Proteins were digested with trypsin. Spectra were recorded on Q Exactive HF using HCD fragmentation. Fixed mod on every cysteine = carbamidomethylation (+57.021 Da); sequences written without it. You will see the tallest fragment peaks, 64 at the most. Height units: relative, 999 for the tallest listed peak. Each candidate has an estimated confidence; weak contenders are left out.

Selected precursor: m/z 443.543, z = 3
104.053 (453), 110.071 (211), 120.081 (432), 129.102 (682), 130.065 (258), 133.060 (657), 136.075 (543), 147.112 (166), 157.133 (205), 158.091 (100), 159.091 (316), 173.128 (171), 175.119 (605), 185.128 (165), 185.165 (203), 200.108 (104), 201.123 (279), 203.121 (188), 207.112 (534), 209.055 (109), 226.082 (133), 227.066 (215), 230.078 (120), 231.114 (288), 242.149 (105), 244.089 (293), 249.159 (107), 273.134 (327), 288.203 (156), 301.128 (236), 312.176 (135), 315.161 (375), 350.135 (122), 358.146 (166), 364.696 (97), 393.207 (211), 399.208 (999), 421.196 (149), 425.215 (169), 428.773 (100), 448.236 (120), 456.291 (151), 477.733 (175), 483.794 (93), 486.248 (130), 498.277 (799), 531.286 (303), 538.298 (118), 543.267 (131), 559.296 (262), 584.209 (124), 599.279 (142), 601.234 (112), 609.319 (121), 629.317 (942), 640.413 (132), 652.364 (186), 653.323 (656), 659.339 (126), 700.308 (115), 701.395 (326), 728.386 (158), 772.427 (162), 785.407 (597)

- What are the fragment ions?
  175.119 -> y1 | 312.176 -> y2 | 399.208 -> y3 | 200.108 -> y3++ | 498.277 -> y4 | 629.317 -> y5 | 315.161 -> y5++ | 728.386 -> y6 | 364.696 -> y6++ | 785.407 -> y7 | 393.207 -> y7++ | 486.248 -> y8++ | 543.267 -> y9++ | 244.089 -> b2 | 601.234 -> b5 | 700.308 -> b6 | 158.091 -> y1-NH3 | 477.733 -> y8-NH3++ | 226.082 -> b2-H2O | 227.066 -> b2-NH3 | 584.209 -> b5-NH3 | 203.121 -> int(VM-CO) | 231.114 -> int(VM) | 273.134 -> int(NW-CO) | 301.128 -> int(NW) | 104.053 -> M immonium | 110.071 -> H immonium | 159.091 -> W immonium

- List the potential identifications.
  ENNWGVMVSHR
Assignment confidence: 99%

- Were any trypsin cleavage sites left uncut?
  No missed sites.

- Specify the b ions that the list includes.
  b2, b5 and b6.

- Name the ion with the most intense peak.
  The peak at m/z 399.208 comes from y3, that is, the last 3 residues (SHR), charge 1+.